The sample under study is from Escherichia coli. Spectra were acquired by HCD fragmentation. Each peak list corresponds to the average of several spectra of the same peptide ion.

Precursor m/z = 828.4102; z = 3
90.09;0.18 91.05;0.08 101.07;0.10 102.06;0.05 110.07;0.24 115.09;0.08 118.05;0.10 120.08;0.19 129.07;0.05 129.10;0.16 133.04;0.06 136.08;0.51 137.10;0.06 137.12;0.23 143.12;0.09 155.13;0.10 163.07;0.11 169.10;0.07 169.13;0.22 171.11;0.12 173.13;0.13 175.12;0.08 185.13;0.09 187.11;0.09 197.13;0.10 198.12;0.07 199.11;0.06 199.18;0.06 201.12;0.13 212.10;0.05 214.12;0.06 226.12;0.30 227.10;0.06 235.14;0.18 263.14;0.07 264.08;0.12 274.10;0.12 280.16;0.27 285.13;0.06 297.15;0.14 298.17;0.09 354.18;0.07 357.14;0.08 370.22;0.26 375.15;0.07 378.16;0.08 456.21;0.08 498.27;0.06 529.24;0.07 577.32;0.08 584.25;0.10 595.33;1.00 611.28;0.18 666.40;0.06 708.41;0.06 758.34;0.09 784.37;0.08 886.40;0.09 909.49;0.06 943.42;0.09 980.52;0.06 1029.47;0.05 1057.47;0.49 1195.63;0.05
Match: [Carboxymethyl]-SQTVHFQGNPVTVANSIPQAGSK[Carboxymethyl] - 90%
Modifications: carboxymethylation on the N-terminus and carboxymethylation on K23; Monoisotopic mass: 2482.2088 Da; Matched intensity: 32%; Bonds covered: 7 of 22; Stretches of unproven order: S1-Q2, V4-H5, P10-K23
Peak labels: 274.10 b2; 375.15 b3; 611.28 b5; 758.34 b6; 886.40 b7; 943.42 b8; 1057.47 b9; 529.24 b9++; 187.11 y1-H2O; 357.14 b3-H2O; 456.21 b4-H2O; 118.05 a1; 1029.47 a9; 280.16 int(PVT-H2O); 297.15 int(PQA); 298.17 int(PVT); 354.18 int(PQAG); 101.07 imm Q; 110.07 imm H; 120.08 imm F